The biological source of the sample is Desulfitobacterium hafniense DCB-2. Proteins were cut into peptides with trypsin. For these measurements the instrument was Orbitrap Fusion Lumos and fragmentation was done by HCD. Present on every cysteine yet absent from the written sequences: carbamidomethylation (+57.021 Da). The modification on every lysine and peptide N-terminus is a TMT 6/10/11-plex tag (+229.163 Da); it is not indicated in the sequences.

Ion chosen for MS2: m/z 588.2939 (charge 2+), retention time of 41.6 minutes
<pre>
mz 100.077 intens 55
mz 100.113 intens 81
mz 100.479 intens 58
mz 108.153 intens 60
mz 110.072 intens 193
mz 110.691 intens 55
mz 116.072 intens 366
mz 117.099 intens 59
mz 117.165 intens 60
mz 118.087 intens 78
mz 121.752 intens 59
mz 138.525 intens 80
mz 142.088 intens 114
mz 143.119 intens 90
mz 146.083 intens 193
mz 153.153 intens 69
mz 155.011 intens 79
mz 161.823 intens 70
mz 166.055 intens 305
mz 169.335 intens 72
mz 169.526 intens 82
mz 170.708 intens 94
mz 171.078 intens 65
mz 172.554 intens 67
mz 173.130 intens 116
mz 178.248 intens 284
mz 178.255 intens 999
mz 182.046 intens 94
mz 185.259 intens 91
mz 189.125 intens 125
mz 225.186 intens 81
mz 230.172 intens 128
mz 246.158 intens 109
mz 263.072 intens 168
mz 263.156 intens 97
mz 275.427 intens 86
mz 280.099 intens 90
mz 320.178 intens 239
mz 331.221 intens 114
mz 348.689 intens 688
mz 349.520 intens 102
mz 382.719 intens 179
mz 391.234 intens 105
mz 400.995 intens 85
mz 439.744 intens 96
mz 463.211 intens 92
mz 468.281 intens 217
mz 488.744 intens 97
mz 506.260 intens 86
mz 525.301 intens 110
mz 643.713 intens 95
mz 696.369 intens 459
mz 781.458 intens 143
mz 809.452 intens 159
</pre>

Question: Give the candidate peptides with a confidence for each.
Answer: THGNGLSNM[Oxidation] [confident, 99%]

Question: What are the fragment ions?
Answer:
m/z 166.055: y1
m/z 280.099: y2
m/z 331.221: b1
m/z 468.281: b2
m/z 525.301: b3
m/z 320.178: b4^2+
m/z 696.369: b5
m/z 348.689: b5^2+
m/z 809.452: b6
m/z 263.072: y2-NH3
m/z 439.744: b7-H2O^2+
m/z 781.458: a6
m/z 110.072: imm. H
m/z 230.172: intact tag

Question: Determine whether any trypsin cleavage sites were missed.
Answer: There are none.

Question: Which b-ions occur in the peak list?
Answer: b1, b2, b3, b4, b5 and b6.